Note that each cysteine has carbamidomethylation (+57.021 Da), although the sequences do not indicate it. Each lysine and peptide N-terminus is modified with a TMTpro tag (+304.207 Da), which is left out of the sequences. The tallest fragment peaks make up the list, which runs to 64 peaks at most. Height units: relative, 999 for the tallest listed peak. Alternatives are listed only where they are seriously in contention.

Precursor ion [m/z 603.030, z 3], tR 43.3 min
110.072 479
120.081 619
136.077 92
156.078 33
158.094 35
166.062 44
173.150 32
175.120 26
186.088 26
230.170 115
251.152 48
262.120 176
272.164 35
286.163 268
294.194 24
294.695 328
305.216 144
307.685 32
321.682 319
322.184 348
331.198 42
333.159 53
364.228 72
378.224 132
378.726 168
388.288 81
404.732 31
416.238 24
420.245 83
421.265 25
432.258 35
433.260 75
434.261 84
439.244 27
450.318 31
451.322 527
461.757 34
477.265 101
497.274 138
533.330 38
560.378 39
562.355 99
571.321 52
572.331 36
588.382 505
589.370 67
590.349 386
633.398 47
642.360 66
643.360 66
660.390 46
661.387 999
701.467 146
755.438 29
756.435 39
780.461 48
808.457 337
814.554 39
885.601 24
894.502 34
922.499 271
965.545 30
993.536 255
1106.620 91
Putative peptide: DGLAFNALIHK (confidence 99%)
Monoisotopic mass: 1806.0649 Da
Matched intensity: 67%
Bonds covered: 10 of 10
Species: Mus musculus
Order not shown by the fragments: none
Ions assigned: imm(H) 110.072 | imm(F) 120.081 | NA-CO internal 158.094 | NA internal 186.088 | IH internal 251.152 | FN internal 262.120 | y2^2+ 294.695 | intact tag 305.216 | AFN internal 333.159 | b1 420.245 | y1 451.322 | b2 477.265 | a3 562.355 | y2 588.382 | b3 590.349 | b4 661.387 | y3 701.467 | a5 780.461 | b5 808.457 | y4 814.554 | a6 894.502 | b6 922.499 | a7 965.545 | b7 993.536 | b8 1106.620

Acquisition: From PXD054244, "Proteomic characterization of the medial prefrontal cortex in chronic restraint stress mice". organism=Mus musculus. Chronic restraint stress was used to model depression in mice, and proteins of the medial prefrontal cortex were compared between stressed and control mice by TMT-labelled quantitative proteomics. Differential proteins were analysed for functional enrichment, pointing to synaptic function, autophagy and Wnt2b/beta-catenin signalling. Digestion enzyme: trypsin. Instrument = Orbitrap Fusion Lumos.